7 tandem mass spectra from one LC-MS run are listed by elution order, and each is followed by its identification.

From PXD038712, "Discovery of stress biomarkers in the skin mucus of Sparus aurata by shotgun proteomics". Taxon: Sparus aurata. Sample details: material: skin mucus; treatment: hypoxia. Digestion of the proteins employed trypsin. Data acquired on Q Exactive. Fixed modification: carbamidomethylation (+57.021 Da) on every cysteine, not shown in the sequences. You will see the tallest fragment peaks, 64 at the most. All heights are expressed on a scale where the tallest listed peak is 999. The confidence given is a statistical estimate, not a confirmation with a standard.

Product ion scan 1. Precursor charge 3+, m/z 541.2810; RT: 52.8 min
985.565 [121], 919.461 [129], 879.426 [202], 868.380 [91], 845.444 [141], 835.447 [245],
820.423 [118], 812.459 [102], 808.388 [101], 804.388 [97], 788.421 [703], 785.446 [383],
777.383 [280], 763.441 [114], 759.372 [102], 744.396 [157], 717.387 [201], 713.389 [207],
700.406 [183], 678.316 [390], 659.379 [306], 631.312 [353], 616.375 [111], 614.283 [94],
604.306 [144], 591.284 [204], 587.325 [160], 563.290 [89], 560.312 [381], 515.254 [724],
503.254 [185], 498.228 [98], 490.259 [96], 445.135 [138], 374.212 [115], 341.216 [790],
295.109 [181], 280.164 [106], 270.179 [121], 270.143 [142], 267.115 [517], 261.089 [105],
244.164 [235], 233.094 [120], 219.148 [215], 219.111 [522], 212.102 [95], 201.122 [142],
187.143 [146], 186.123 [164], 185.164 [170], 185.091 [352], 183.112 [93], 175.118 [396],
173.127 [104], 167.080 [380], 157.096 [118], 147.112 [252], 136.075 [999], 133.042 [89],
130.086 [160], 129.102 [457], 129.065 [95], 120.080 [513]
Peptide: AGKPYSLQVYPNER
Confidence: confident
Marked peaks: y1 = 175.118, y4 = 515.254, y5 = 678.316, y6 = 777.383, b2 = 129.065, b6 = 604.306, b7 = 717.387, b8 = 845.444, y4-NH3 = 498.228, y6-H2O = 759.372, b3-H2O 2+ = 120.080, int. LQV = 341.216, immonium Y = 136.075

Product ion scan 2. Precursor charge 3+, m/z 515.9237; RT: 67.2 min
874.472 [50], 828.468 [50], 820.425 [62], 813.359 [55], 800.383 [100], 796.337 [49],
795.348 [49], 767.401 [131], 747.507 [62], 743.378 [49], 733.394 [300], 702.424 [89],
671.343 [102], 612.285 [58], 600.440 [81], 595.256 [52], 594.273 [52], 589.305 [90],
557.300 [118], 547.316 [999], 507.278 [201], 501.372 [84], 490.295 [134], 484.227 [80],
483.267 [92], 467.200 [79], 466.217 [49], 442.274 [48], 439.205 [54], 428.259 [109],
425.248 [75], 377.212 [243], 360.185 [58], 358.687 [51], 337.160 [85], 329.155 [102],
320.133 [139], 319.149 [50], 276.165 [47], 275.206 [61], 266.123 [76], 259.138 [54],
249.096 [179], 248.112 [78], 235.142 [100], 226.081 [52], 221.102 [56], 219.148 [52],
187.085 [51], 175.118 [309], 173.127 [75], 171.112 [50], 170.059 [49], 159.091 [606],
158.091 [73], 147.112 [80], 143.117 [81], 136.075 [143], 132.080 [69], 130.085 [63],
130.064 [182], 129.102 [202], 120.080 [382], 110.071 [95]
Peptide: QHAFQNSWGITTR
Confidence: confident
Marked peaks: y1 = 175.118, y2 = 276.165, y3 = 377.212, y4 = 490.295, y5 = 547.316, y6 = 733.394, y7 = 820.425, b2 = 266.123, b3 = 337.160, b4 = 484.227, b5 = 612.285, b7 = 813.359, y1-NH3 = 158.091, y2-NH3 = 259.138, y3-NH3 = 360.185, y6-NH3 2+ = 358.687, b2-H2O = 248.112, b2-NH3 = 249.096, b3-H2O = 319.149, b3-NH3 = 320.133, b4-H2O = 466.217, b4-NH3 = 467.200, b5-H2O = 594.273, b5-NH3 = 595.256, b7-H2O = 795.348, b7-NH3 = 796.337, int. GI-CO = 143.117, int. GI = 171.112, immonium H = 110.071, immonium F = 120.080, immonium W = 159.091
Likely also present: RATVENEFVLLKK (3+), giving y1 = 147.112, y2 = 275.206, b4 = 428.259, y4 = 501.372, b5 = 557.300, y5 = 600.440, b6 = 671.343, y6 = 747.507, b7 = 800.383

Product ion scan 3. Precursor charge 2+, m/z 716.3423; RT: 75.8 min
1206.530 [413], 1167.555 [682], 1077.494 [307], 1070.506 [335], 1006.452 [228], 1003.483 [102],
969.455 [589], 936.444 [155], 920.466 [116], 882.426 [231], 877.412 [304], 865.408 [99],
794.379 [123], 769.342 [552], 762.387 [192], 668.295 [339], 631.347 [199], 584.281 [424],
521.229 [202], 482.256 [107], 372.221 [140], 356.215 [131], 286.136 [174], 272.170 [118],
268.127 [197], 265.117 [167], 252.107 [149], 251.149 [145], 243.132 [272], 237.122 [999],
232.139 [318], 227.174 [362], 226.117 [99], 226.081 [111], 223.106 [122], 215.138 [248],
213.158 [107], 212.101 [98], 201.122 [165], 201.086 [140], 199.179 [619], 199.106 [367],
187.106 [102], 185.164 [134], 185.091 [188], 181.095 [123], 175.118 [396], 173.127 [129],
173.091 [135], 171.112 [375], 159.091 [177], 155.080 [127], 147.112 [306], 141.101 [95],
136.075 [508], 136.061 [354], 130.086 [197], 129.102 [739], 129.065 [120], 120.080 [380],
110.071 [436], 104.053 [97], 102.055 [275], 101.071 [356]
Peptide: TYPTSLTFSSDGR
Confidence: confident
Marked peaks: y1 = 175.118, y2 = 232.139, y5 = 521.229, y6 = 668.295, y7 = 769.342, y8 = 882.426, y9 = 969.455, y10 = 1070.506, y11 = 1167.555, y11 2+ = 584.281, b2 = 265.117, a2 = 237.122, int. PTS-H2O = 268.127, int. PTS = 286.136, immonium F = 120.080, immonium Y = 136.075

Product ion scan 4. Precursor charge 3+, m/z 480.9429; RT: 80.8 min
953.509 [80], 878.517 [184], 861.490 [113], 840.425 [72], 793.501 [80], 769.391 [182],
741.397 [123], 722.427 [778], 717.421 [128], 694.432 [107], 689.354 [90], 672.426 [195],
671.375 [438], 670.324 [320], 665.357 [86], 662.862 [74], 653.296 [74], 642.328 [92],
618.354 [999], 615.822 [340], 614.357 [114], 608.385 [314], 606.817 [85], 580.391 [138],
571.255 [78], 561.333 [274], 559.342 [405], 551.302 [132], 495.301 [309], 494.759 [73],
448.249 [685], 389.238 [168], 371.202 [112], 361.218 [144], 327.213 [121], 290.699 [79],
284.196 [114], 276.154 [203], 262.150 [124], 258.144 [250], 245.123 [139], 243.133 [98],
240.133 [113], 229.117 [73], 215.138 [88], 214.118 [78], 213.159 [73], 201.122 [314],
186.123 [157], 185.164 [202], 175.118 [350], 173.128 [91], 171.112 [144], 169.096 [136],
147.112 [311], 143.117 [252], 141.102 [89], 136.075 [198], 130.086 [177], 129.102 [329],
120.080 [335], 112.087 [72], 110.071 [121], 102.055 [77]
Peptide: VNDRGQVLGLLEK
Confidence: confident
Marked peaks: y1 = 147.112, y2 = 276.154, y3 = 389.238, y5 = 559.342, y6 = 672.426, y11 2+ = 614.357, y12 2+ = 671.375, b2 = 214.118, b6 = 670.324, b7 = 769.391, y1-H2O = 129.102, y1-NH3 = 130.086, y2-H2O = 258.144, y12-NH3 2+ = 662.862, b6-NH3 = 653.296, a2 = 186.123, a6 = 642.328, a7 = 741.397, int. LGL = 284.196, immonium E = 102.055, immonium R-NH3 = 112.087

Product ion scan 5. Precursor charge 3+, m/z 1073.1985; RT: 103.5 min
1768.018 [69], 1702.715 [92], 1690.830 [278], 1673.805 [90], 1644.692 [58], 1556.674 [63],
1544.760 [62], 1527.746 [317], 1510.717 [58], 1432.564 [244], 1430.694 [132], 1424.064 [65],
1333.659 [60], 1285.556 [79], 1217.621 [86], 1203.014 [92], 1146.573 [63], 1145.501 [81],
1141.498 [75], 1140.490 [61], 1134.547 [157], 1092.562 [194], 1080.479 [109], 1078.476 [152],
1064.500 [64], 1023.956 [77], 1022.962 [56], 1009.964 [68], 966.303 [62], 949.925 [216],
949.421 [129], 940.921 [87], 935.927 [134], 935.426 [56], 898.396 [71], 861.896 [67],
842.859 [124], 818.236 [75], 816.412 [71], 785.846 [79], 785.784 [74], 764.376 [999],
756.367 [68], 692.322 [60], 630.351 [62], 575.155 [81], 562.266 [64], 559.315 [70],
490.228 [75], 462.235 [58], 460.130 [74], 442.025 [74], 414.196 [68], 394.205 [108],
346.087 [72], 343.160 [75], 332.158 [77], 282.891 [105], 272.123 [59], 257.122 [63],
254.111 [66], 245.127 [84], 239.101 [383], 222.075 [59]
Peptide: ALEEALNLHTPSASQQPPAQGNFADAANNLK
Confidence: probable
Marked peaks: y5 = 559.315, y6 = 630.351, y8 = 816.412, y11 = 1134.547, y14 = 1430.694, y15 = 1527.746, y15 2+ = 764.376, b10 = 1092.562, b16 = 1690.830, y15-NH3 = 1510.717, b15-H2O = 1544.760, b16-NH3 = 1673.805, int. AQG = 257.122, int. PSAS = 343.160, int. QPPA = 394.205

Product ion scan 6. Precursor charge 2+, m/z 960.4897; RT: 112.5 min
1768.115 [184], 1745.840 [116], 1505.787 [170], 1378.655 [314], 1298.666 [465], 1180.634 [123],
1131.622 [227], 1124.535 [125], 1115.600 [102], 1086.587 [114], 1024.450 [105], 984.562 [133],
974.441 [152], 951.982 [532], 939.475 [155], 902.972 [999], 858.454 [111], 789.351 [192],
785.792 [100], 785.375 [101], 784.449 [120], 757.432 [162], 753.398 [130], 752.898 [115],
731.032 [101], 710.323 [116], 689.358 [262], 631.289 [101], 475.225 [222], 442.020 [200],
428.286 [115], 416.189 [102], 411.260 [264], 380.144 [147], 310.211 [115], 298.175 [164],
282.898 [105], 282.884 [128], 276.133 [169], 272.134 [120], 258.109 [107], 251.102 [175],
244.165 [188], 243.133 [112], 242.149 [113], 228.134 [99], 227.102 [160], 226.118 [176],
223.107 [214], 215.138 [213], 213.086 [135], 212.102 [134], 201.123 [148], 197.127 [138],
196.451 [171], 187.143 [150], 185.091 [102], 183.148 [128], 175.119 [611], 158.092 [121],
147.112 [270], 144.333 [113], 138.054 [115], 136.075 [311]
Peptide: DRGSPFEFNIGQGQVIR
Confidence: probable
Marked peaks: y1 = 175.119, y7 = 757.432, y9 = 984.562, y10 = 1131.622, y13 2+ = 752.898, y16 2+ = 902.972, b2 = 272.134, b4 = 416.189, b7 = 789.351, b16 = 1745.840, y1-NH3 = 158.092, precursor-NH3 2+ = 951.982, y13 2+ isotope = 753.398

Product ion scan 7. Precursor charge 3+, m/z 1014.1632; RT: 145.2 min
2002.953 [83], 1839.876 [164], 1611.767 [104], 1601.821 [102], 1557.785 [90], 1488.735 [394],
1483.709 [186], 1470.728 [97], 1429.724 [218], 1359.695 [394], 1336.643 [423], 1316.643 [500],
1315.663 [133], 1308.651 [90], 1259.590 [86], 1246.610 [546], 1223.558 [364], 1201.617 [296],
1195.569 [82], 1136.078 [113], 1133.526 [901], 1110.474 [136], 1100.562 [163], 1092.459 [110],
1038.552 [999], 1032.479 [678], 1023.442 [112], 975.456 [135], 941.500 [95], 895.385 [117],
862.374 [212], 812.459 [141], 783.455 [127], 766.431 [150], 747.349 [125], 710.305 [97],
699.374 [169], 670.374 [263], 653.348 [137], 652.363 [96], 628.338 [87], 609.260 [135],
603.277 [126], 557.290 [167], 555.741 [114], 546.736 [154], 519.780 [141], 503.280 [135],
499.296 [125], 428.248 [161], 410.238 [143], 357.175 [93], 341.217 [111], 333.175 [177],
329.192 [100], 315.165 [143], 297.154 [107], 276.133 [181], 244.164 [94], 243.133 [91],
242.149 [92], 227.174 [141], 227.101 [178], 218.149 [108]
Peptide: (-17.03)-QRDPETGQQSLLFQIDYPEIAEGIGPR
Confidence: probable
Marked peaks: y3 = 329.192, y5 = 499.296, y6 = 628.338, y7 = 699.374, y8 = 812.459, y9 = 941.500, y10 = 1038.552, y10 2+ = 519.780, y11 = 1201.617, y12 = 1316.643, y13 = 1429.724, y14 = 1557.785, b5 = 609.260, b6 = 710.305, b8 = 895.385, b9 = 1023.442, b10 = 1110.474, b10 2+ = 555.741, b11 = 1223.558, b12 = 1336.643, b13 = 1483.709, b14 = 1611.767, b16 = 1839.876, b17 = 2002.953, b10-H2O = 1092.459, b10-H2O 2+ = 546.736, b11-H2O 2+ = 603.277, a11 = 1195.569, a12 = 1308.651, int. PE = 227.101, int. QI = 242.149, int. EI = 243.133, int. FQ = 276.133, int. QID = 357.175
Likely also present: ILNSLELLTGLDEDAVDAK (2+), giving y2 = 218.149, b2 = 227.174, y3 = 333.175, b3 = 341.217, b4 = 428.248, y5 = 503.280, b6 = 670.374, y7 = 747.349, b7 = 783.455, y8 = 862.374, y9 = 975.456, y10 = 1032.479, y11 = 1133.526, y12 = 1246.610, y13 = 1359.695, y14 = 1488.735, y15 = 1601.821